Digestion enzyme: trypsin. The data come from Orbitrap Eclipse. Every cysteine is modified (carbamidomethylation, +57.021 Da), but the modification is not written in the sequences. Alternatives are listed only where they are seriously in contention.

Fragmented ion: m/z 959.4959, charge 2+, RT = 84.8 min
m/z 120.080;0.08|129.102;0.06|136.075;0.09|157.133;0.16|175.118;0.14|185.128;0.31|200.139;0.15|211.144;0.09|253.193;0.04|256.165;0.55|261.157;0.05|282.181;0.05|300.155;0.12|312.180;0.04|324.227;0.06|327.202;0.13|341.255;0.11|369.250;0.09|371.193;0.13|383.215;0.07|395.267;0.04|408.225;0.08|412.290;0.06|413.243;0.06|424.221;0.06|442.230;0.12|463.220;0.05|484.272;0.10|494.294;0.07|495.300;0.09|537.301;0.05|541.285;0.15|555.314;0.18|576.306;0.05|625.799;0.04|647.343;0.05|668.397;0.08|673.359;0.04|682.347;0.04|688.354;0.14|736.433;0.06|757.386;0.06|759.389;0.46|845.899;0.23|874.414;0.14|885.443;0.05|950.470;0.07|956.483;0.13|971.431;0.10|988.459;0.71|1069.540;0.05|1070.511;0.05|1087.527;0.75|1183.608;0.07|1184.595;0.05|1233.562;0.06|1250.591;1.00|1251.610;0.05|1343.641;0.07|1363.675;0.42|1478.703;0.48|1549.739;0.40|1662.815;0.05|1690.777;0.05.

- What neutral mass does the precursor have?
  1916.977 Da, calculated as (m/z − 1.00728) × 2.

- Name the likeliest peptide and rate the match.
  LAALADLYVNDAFGTAHR
Confidence in the match: 99%
Alternatives: none close

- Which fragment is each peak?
  120.080 Imm-F, 136.075 Imm-Y, 157.133 a2, 175.118 y1, 185.128 b2, 256.165 b3, 300.155 internal LAD, 312.180 y2, 327.202 internal AALA, 341.255 a4, 369.250 b4, 371.193 internal ALAD, 383.215 y3, 413.243 internal LADL, 463.220 internal ADLY, 537.301 b6-H2O, 541.285 y5, 555.314 b6, 625.799 y11²⁺, 668.397 b7, 682.347 y12²⁺, 688.354 y6, 759.389 y7, 874.414 y8, 971.431 y9-NH3, 988.459 y9, 1070.511 y10-NH3, 1087.527 y10, 1233.562 y11-NH3, 1250.591 y11, 1363.675 y12, 1478.703 y13, 1549.739 y14, 1662.815 y15
Likely co-fragmented peptide: NIPSYCNLAQSYVFGGK (2+, m/z 959.46): 261.157 y3, 408.225 y4, 757.386 y7, 885.443 y8, 956.483 y9, 1183.608 y11, 1343.641 y12